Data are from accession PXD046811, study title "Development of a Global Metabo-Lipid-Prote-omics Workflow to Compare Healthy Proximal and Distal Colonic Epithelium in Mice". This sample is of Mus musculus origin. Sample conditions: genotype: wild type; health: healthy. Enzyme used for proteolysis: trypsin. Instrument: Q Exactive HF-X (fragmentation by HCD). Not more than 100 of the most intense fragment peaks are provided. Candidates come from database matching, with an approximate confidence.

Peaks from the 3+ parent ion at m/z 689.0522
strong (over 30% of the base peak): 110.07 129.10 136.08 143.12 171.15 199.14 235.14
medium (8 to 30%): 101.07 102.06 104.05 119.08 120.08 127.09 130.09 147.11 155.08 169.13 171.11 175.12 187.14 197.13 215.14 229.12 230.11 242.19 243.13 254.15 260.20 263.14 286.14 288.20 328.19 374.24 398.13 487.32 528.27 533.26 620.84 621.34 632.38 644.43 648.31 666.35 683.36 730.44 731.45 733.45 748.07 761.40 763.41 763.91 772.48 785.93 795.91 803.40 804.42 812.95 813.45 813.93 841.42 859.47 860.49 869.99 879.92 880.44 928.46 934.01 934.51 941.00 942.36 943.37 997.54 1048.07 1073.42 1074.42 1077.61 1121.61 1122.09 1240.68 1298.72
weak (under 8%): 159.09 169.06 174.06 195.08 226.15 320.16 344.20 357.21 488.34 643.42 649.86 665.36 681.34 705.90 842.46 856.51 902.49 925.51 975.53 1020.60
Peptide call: VVELVDAVYGPYKPFQLK
Confidence: firm
Alternative assignments: n/a
PTMs: none
Chemical formula: C100H153N21O26
Monoisotopic mass: 2064.1296 Da
Precursor error: +2.5 ppm
Intensity explained: 39%
Bond coverage: 11 of 17
Source protein: Conserved oligomeric Golgi complex subunit 7 (Cog7, Q3UM29)
Protein positions: 344-361
Residues whose order the peaks leave open: A7-V8, P11-K13, P14-Q16
Fragment annotation: 147.11 y(1); 260.20 y(2); 632.38 y(5); 1020.60 y(8); 1077.61 y(9); 1240.68 y(10); 620.84 y(10)^2; 705.90 y(12)^2; 763.41 y(13)^2; 812.95 y(14)^2; 934.01 y(16)^2; 199.14 b(2); 328.19 b(3); 129.10 y(1)-H2O; 130.09 y(1)-NH3; 242.19 y(2)-H2O; 804.42 y(14)-NH3^2; 925.51 y(16)-NH3^2; 171.15 a(2); 286.14 internal-VDA; 320.16 internal-VYG; 761.40 internal-PYKPFQ; 101.07 imm Q; 102.06 imm E; 120.08 imm F; 136.08 imm Y; 621.34 y(10)^2 M+1; 763.91 y(13)^2 M+1; 813.45 y(14)^2 M+1